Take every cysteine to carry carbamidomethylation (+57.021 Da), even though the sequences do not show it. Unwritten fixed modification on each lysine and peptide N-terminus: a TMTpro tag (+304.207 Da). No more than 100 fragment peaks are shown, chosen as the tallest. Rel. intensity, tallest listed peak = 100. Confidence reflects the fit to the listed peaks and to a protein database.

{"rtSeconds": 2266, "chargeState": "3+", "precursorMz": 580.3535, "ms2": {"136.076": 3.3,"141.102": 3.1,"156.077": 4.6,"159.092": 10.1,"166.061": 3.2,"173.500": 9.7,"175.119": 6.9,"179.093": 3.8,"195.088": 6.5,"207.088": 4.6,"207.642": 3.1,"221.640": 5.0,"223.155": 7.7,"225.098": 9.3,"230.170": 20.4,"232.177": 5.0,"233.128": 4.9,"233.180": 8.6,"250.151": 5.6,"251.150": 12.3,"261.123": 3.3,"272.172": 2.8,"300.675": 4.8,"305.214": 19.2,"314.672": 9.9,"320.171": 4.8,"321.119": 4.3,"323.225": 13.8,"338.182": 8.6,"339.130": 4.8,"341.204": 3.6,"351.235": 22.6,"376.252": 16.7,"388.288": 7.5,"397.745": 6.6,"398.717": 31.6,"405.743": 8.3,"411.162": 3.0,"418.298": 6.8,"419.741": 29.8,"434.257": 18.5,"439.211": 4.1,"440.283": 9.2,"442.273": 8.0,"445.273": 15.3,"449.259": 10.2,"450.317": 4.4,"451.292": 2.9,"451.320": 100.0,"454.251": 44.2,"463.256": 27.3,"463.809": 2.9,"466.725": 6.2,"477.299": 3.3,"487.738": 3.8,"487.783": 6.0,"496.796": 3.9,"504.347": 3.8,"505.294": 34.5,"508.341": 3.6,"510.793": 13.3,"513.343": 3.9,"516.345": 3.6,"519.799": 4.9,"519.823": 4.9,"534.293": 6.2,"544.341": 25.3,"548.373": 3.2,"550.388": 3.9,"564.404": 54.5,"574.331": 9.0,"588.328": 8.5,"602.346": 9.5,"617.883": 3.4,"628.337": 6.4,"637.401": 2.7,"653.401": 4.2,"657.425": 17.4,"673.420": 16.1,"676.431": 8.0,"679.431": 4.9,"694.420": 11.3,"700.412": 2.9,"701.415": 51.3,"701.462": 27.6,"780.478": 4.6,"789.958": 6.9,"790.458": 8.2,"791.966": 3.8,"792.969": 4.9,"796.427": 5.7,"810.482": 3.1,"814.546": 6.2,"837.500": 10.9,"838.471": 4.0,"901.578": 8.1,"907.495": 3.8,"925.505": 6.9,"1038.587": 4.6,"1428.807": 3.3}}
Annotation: y(1) 451.32 | y(2) 564.40 | y(3) 701.46 | y(3)²⁺ 351.24 | y(4) 814.55 | y(5) 901.58 | y(5)²⁺ 451.29 | y(6)²⁺ 519.82 | y(8)²⁺ 617.88 | y(9)²⁺ 653.40 | b(1) 434.26 | b(2) 505.29 | b(3) 602.35 | b(4) 701.42 | b(5) 838.47 | b(5)²⁺ 419.74 | b(6) 925.51 | b(6)²⁺ 463.26 | b(7) 1038.59 | b(7)²⁺ 519.80 | b(8)²⁺ 588.33 | b(6)-H2O 907.50 | b(6)-H2O²⁺ 454.25 | b(7)-H2O²⁺ 510.79 | a(2) 477.30 | a(4) 673.42 | a(5) 810.48 | internal-HS-H2O 207.09 | internal-LH-CO 223.16 | internal-HS 225.10 | internal-LH 251.15 | internal-HSL-H2O 320.17 | internal-HSL 338.18 | whole tag 305.21
Possible peptides:
1) EAPVHSLHLK, probability 0.99
Calculated mass: 1738.0387 Da; Intensity explained: 55%; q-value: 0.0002; Species: Rattus norvegicus; Order taken from the database: none

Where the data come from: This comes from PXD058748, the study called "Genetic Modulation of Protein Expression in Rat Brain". Sample source (organism): Rattus norvegicus. Recorded for this sample: material: whole brain. The digesting enzyme was trypsin. These are HCD spectra acquired on Orbitrap Fusion.